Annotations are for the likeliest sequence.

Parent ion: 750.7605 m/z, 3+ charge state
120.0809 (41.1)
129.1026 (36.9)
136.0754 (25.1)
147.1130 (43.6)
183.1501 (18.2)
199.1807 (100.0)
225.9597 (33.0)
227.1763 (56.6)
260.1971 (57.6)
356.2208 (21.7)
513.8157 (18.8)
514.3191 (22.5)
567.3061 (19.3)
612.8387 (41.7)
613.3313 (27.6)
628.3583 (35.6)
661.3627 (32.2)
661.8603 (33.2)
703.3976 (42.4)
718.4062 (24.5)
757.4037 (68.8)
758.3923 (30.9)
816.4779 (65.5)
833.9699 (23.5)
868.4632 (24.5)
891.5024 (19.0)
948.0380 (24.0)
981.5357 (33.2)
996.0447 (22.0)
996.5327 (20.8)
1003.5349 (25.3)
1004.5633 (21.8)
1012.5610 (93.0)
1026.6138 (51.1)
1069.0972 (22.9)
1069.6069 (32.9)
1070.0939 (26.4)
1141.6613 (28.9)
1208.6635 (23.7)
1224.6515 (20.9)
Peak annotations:
147.11 → y1 +K
260.20 → y2 +L
703.40 → y6
816.48 → y7 +I
1026.61 → y9 +PI
513.82 → y9 2+
1141.66 → y10 +D
833.97 → y14 2+
891.50 → y15 2+ +D
948.04 → y16 2+ +L
1012.56 → y17 2+ +E
1069.10 → y18 2+ +L
227.18 → b2 +LL
356.22 → b3 +E
868.46 → b7
981.54 → b8 +L
1224.65 → b10 +KD
612.84 → b10 2+
661.36 → b11 2+ +P
996.04 → b17 2+
129.10 → y1-H2O
1003.53 → y17-H2O 2+
199.18 → a2
120.08 → imm. F
514.32 → y9 2+ isotope
661.86 → b11 2+ isotope
1069.61 → y18 2+ isotope
Shortlist:
1. LLELDHFLKDPIINITDLK | 0.99
Explained intensity: 73%
Cleavages seen: 14 of 18
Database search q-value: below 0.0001
From protein: Proteasome activator complex subunit 3 (psme3, A0A8D3A1C2)
Residues: 27-45
Protein's organism: Scophthalmus maximus

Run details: Sample: Scophthalmus maximus. Proteins were cut into peptides with trypsin. Mass spectrometer: Q Exactive HF. Fragmentation method: HCD.